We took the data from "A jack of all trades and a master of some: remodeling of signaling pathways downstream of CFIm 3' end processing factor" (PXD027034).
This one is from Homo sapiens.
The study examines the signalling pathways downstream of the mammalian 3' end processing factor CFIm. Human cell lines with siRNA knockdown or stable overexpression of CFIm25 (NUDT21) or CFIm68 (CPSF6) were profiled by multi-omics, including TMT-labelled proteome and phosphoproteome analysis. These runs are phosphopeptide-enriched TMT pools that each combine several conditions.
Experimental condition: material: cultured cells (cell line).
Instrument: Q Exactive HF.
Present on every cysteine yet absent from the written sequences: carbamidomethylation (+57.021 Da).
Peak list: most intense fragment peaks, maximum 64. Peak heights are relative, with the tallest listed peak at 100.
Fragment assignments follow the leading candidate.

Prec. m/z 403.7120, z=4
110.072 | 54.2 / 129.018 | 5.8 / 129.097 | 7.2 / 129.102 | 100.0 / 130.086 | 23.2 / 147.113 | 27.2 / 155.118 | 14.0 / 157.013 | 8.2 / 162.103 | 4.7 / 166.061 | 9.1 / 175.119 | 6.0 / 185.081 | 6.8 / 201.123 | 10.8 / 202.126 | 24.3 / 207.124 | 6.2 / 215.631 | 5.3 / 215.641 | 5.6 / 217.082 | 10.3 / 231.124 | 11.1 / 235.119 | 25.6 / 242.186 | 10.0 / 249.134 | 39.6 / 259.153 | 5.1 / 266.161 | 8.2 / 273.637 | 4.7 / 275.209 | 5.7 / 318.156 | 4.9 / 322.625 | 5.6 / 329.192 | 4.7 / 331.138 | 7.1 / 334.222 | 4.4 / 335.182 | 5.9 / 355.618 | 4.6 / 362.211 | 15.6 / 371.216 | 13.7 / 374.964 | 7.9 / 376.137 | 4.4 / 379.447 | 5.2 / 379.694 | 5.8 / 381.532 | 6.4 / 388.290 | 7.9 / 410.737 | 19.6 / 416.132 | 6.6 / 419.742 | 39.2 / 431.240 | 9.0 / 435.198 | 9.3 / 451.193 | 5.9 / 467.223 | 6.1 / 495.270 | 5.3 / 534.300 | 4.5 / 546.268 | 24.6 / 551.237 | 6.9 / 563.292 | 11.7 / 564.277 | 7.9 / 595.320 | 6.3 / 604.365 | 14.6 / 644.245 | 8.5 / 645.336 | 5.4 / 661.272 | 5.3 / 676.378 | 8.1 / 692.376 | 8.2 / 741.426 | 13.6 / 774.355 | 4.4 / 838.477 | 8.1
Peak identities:
| m/z | ion |
|---|---|
| 147.11 | y1+ +K |
| 275.21 | y2+ +K |
| 388.29 | y3+ +L |
| 604.37 | y5+ +SE |
| 202.13 | y5+++ |
| 741.43 | y6+ +H |
| 371.22 | y6++ |
| 838.48 | y7+ +P |
| 419.74 | y7++ |
| 266.16 | b2+ +KH |
| 217.08 | b3++ +S(ph) |
| 661.27 | b5+ +LD |
| 331.14 | b5++ |
| 774.36 | b6+ +L |
| 129.10 | y1-H2O+ |
| 130.09 | y1-NH3+ |
| 362.21 | y6-H2O++ |
| 410.74 | y7-H2O++ |
| 249.13 | b2-NH3+ |
| 335.18 | b3-H3PO4+ |
| 416.13 | b3-NH3+ |
| 563.29 | b5-H3PO4+ |
| 644.25 | b5-NH3+ |
| 322.63 | b5-NH3++ |
| 676.38 | b6-H3PO4+ |
| 207.12 | int. PH-CO |
| 235.12 | int. PH |
| 242.19 | int. LK |
| 451.19 | int. PHSE |
| 467.22 | int. HSEL |
| 564.28 | int. PHSEL |
| 692.38 | int. PHSELK |
| 110.07 | immonium H |
Peptide call: KHS(ph)LDLPHSELKK (99%)
Modifications: phosphorylation on S3
Calculated mass: 1610.8182 Da
Error: +0.5 ppm
Explained intensity: 71%
Bond coverage: 9 of 12
From protein: Microtubule-associated serine/threonine-protein kinase 2 (MAST2, Q6P0Q8)
Location: 1427-1439
Species: Homo sapiens
Observed mass: 1610.819 Da
Stretches of unproven order: K1-H2, L4-D5, S9-E10